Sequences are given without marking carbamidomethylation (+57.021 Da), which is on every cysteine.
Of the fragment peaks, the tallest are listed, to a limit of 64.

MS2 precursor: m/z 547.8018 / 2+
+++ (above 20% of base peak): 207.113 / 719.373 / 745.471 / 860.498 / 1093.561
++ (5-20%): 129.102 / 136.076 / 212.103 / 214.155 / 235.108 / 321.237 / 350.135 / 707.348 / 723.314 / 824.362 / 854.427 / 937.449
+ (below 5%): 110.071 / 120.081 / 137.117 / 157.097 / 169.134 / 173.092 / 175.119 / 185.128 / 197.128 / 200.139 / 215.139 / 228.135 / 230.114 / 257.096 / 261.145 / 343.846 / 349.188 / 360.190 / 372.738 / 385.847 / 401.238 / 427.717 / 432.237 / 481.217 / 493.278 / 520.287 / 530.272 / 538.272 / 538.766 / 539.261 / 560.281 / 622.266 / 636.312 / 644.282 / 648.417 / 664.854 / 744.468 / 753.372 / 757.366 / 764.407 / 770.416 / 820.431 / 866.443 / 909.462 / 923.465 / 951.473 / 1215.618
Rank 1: SFDPVLDK[Label:13C(6)15N(2)]R[Label:13C(6)15N(4)]
Assignment confidence: almost certain
Modifications: a heavy SILAC label on K8 and a heavy SILAC label on R9 | Chemical formula: C36[13C]12H77N7[15N]6O15 | Intensity explained: 31% | Protein's organism: Homo sapiens
Annotation: imm. F (120.08), y(1) (185.13), a(2) (207.11), b(2) (235.11), y(2) (321.24), b(3) (350.14), y(5) (648.42), y(6) (745.47), y(7) (860.50)

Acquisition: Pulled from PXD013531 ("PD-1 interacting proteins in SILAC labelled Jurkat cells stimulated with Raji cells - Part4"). The sample was taken from Homo sapiens. The sample: strain: Jurkat T cells with heavy-labelled Raji B cells; material: PD-1-OST affinity-purified complexes from cell lysate; extract: Strep-Tactin affinity purification. The digest was prepared with trypsin. Mass spectrometer used: Orbitrap Fusion Lumos. Fragment m/z values are singly charged equivalents where a charge could be assigned, and as recorded otherwise.